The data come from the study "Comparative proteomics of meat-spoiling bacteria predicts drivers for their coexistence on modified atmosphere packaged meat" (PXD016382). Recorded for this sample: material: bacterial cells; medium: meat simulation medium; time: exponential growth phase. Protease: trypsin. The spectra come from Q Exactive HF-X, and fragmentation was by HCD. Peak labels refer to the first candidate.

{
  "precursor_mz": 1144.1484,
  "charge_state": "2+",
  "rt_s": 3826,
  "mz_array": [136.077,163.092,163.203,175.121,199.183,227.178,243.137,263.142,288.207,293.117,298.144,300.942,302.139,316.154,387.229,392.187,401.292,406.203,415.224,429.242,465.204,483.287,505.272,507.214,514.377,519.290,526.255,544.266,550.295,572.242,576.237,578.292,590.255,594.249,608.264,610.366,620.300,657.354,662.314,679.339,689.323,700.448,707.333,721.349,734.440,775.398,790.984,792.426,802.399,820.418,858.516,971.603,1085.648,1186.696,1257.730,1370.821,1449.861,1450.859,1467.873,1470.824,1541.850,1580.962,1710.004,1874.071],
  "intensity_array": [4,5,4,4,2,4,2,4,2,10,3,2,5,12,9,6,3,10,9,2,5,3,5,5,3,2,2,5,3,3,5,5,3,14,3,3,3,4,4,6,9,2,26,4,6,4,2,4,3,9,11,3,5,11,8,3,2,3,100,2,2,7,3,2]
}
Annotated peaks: 175.12 y1 | 288.21 y2 | 401.29 y3 | 514.38 y4 | 700.45 y6 | 858.52 y8 | 971.60 y9 | 1085.65 y10 | 1186.70 y11 | 1257.73 y12 | 1370.82 y13 | 1467.87 y14 | 734.44 y14(2+) | 1580.96 y15 | 790.98 y15(2+) | 1710.00 y16 | 316.15 b3 | 415.22 b4 | 578.29 b5 | 707.33 b6 | 820.42 b7 | 1449.86 y14-H2O | 1450.86 y14-NH3 | 298.14 b3-H2O | 689.32 b6-H2O | 387.23 a4 | 550.30 a5 | 679.34 a6 | 792.43 a7 | 199.18 internal IL-CO | 227.18 internal IL | 243.14 internal EI | 263.14 internal VY | 293.12 internal YE | 302.14 internal SDV | 392.19 internal VYE | 406.20 internal YEI | 465.20 internal SDVY | 505.27 internal VYEI | 507.21 internal DVYE | 610.37 internal PLATNI | 136.08 immonium Y
Potential peptides:
* LSDVYEIPLATNIGTGEILLR | very strong, 99%
Elemental formula: C103H171N25O33; Calculated monoisotopic mass: 2286.2471 Da; Mass error: +15.4 ppm; Share of listed intensity explained: 81%; Source protein: Methylglyoxal synthase (mgsA, A0A4R9CJ63); Residues: 97-117; Residues whose order the peaks leave open: L1-D3, G14-T15, G16-E17